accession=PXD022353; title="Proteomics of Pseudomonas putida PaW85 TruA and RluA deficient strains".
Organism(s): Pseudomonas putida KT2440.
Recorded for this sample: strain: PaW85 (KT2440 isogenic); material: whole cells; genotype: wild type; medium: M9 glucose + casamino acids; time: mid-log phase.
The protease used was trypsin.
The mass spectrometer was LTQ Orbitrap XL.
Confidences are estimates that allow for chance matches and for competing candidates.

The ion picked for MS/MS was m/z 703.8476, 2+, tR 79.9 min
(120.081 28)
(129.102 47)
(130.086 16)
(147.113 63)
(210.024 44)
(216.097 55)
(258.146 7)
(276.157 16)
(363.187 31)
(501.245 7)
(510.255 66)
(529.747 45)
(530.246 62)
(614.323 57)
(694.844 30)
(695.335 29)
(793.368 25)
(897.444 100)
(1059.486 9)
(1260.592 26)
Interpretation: RASGELPADFSEK (near certain)
Elemental formula: C60H95N17O22
Precursor error: -2.2 ppm
Matched intensity: 79%
Source protein: Transketolase (tktA, Q88D62)
Protein positions: 327-339
Peaks accounted for:
mz,ion
147.113,y1 +K
276.157,y2 +E
363.187,y3 +S
510.255,y4 +F
793.368,y7 +PAD
501.245,b5
614.323,b6 +L
897.444,b9 +PAD
1260.592,b12 +FSE
129.102,y1-H2O
130.086,y1-NH3
258.146,y2-H2O
694.844,prec-H2O^2
695.335,prec-NH3^2
216.097,int ASG
120.081,immonium F